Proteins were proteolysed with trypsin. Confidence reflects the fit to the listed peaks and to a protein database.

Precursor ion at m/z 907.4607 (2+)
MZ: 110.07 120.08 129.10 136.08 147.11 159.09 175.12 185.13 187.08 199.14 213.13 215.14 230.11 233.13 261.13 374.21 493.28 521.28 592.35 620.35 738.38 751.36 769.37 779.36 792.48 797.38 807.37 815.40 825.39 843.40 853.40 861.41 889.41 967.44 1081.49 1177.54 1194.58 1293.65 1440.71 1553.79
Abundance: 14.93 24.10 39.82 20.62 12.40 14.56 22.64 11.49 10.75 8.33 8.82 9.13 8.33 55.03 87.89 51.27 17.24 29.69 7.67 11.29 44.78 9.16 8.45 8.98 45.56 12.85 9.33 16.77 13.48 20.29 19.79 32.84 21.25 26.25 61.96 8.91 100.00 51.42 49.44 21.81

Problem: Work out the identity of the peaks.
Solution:
175.12,y1 +R
738.38,y6
853.40,y7 +D
967.44,y8 +N
1081.49,y9 +N
1194.58,y10 +L
1293.65,y11 +V
1440.71,y12 +F
1553.79,y13 +L
261.13,b2 +PY
374.21,b3 +L
521.28,b4 +F
620.35,b5 +V
1177.54,y10-NH3
233.13,a2
493.28,a4
592.35,a5
215.14,TI internal
120.08,imm F
136.08,imm Y

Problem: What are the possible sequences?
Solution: {"PYLFVLNNDGYTIER": "confident"}

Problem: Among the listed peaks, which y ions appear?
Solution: y1, y6, y7, y8, y9, y10, y11, y12 and y13.